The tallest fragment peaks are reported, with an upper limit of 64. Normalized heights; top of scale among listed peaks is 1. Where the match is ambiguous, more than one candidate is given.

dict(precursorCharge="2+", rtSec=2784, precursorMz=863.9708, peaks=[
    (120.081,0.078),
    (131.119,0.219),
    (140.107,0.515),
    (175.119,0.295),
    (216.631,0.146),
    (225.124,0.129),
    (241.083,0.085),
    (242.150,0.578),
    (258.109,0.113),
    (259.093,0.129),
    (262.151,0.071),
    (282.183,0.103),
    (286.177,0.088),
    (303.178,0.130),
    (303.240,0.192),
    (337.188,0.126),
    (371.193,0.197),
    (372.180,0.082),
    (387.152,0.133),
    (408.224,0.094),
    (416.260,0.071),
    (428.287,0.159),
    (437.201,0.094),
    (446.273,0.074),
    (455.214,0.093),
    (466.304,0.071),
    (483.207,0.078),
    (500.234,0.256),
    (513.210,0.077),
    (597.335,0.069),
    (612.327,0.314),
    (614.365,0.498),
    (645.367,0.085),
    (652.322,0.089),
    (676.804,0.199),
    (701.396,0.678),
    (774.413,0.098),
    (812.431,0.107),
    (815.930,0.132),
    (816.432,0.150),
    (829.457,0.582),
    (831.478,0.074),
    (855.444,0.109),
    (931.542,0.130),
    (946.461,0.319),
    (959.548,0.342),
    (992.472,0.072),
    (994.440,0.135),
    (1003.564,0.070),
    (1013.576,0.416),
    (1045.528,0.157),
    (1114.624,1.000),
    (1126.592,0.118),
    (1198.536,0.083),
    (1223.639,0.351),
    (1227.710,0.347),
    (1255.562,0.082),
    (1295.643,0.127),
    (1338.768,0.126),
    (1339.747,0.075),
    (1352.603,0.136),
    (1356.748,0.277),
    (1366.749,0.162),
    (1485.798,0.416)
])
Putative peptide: LQEEITK[Propionyl]QSPTLQR
Reliability: 90%
Monoisotopic mass: 1725.9261 Da; Mass error: +0.5 ppm; Share of listed intensity explained: 54%; Bond coverage: 11 of 13; Protein match: Ubiquitin carboxyl-terminal hydrolase 14 (USP14, P54578); Residues: 294-307; Organism: Homo sapiens
Peak labels: 175.119 [y1], 225.124 [b2-NH3], 241.083 [EE-H2O internal], 242.150 [b2], 258.109 [QE internal], 259.093 [EE internal], 286.177 [TK[Propionyl] internal], 303.178 [y2], 371.193 [b3], 372.180 [EEI internal], 387.152 [QEE internal], 416.260 [y3], 483.207 [b4-NH3], 500.234 [b4], 597.335 [y5-NH3], 614.365 [y5], 701.396 [y6], 812.431 [y7-NH3], 829.457 [y7], 1013.576 [y8], 1114.624 [y9], 1227.710 [y10], 1356.748 [y11], 1485.798 [y12]

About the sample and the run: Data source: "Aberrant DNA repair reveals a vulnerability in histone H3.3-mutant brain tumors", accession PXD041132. Organism: Homo sapiens. Experimental condition: strain: U2OS; material: cells (histone gel bands from total extract). Digestion: trypsin. The instrument in this experiment was Q Exactive HF; ions were fragmented by HCD.